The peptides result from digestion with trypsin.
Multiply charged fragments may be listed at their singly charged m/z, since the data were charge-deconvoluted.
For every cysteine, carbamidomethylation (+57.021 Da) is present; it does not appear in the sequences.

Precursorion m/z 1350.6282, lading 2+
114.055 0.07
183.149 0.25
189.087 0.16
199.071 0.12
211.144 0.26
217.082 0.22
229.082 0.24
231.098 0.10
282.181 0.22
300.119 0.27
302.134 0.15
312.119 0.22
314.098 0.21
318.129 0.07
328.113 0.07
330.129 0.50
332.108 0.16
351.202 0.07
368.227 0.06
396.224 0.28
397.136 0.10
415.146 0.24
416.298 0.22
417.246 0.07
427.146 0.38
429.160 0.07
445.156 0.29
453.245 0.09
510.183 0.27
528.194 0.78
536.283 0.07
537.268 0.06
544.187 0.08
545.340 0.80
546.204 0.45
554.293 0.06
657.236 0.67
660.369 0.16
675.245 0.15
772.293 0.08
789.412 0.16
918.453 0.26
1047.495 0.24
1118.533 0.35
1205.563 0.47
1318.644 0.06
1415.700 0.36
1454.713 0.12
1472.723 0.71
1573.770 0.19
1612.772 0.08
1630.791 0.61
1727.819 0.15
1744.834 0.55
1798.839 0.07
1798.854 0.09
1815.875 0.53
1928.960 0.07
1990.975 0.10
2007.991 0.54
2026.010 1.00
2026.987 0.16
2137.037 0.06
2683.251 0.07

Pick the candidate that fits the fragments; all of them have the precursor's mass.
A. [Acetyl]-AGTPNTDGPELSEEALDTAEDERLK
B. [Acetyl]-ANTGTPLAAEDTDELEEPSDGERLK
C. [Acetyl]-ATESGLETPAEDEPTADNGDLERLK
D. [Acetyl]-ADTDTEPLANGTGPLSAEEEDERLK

D, namely [Acetyl]-ADTDTEPLANGTGPLSAEEEDERLK. The b and y ion matches total 5 for A, 3 for B, 3 for C and 24 for D.

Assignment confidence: 0.99
Peak identities: y19 = 2026.010, y4 = 545.340, b5-H2O = 528.194, y13 = 1472.723, b6-H2O = 657.236, y15 = 1630.791, y16 = 1744.834, y19-H2O = 2007.991, y17 = 1815.875, b3 = 330.129, y10 = 1205.563, b5 = 546.204, b4-H2O = 427.146, y12 = 1415.700, y9 = 1118.533, b4 = 445.156, int. PLAN = 396.224, int. TDT-H2O = 300.119, int. PL = 211.144, y7 = 918.453, int. PL-CO = 183.149, y8 = 1047.495, b2 = 229.082, b3-H2O = 312.119, int. PLA = 282.181, int. DT = 217.082, y3 = 416.298, int. DTD-H2O = 314.098, y14 = 1573.770, y5 = 660.369, int. DTD = 332.108, y6 = 789.412, int. DT-CO = 189.087, y16-NH3 = 1727.819, b6 = 675.245, a3 = 302.134, int. DT-H2O = 199.071, y13-H2O = 1454.713, int. TE = 231.098, int. PLANG = 453.245, b7 = 772.293, y15-H2O = 1612.772, int. TDT = 318.129, b1 = 114.055, y17-NH3 = 1798.839, y18 = 1928.960, int. PLANGT = 554.293, y20-H2O = 2137.037, y11 = 1318.644